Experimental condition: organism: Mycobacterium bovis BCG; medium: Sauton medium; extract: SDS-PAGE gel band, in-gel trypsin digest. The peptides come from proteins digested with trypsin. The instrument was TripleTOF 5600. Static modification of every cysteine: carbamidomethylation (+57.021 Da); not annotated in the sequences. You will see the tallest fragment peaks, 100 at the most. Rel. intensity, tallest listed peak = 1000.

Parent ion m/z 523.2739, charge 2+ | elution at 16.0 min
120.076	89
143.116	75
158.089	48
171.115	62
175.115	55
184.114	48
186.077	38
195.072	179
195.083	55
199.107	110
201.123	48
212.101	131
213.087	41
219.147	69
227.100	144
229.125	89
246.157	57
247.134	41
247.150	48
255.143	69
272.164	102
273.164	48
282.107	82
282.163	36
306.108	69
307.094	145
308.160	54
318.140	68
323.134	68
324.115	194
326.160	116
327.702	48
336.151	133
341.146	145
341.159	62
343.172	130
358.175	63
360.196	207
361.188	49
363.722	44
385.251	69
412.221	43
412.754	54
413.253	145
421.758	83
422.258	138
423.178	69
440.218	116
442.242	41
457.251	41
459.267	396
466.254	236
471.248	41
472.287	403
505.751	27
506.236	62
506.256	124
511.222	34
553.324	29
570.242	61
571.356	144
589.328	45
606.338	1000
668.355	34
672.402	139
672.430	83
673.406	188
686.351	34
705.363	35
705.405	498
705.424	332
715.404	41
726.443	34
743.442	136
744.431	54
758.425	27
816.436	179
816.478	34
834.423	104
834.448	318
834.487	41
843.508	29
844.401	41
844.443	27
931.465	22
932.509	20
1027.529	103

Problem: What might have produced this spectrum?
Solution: NPEVFVNAR (0.99)

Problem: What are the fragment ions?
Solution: 606.338 = y5+; 705.405 = y6+; 459.267 = y4+; 834.448 = y7+; 466.254 = y8++; 360.196 = y3+; 324.115 = b3-NH3+; 816.436 = y7-H2O+; 341.146 = b3+; 212.101 = b2+; 343.172 = y3-NH3+; 440.218 = b4+; 323.134 = b3-H2O+; 246.157 = y2+; 361.188 = internal-FVN; 158.089 = y1-NH3+; 412.221 = a4+; 442.242 = y4-NH3+; 457.251 = y8-H2O++; 686.351 = b6+